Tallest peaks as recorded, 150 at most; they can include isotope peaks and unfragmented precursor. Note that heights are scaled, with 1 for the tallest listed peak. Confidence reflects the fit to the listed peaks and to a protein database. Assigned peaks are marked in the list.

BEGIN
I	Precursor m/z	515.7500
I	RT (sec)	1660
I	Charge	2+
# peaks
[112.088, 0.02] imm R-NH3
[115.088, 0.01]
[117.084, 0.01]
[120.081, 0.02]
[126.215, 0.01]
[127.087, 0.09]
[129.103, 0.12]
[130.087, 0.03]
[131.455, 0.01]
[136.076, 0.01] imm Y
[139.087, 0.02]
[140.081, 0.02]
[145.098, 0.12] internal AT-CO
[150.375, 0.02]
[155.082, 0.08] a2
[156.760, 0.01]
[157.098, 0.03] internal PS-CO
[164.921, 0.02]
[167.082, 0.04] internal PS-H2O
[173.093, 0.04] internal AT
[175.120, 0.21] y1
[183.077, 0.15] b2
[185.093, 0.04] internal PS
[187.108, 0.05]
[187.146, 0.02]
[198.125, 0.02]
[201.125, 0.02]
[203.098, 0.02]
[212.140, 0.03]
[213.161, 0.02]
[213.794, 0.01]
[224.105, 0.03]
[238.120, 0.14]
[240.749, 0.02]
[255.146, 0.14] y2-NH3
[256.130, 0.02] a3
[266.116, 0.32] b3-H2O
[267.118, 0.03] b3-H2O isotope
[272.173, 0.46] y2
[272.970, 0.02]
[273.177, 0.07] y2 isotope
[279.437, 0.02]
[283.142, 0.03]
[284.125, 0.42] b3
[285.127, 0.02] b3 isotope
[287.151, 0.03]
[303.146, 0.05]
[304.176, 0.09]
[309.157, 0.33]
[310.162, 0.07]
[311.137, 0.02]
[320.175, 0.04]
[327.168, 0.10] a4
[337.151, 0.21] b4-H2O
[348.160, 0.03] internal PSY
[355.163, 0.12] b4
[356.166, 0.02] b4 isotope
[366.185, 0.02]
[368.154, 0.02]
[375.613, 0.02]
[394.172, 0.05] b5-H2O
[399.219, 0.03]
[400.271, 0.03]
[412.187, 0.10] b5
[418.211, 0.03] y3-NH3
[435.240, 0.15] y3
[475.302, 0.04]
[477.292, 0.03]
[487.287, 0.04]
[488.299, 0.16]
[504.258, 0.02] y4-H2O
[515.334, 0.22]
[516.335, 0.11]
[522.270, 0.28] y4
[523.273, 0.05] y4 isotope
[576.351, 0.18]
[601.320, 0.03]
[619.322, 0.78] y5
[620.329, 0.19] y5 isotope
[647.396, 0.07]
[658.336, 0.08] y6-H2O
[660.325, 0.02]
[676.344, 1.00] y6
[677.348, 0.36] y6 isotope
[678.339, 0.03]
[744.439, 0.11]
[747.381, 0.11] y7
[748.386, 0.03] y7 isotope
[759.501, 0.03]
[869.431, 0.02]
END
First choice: [-17.0265]-QATAGPSYPR [90%]
PTMs: cyclisation to pyroglutamate on the N-terminus
Calculated mass: 1029.4880 Da
Precursor mass error: -2.4 ppm
Taxon: Homo sapiens
Neutral mass: 1029.485 Da
Order not shown by the fragments: Q1-A2

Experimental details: Organism: Homo sapiens. Fragmentation: HCD.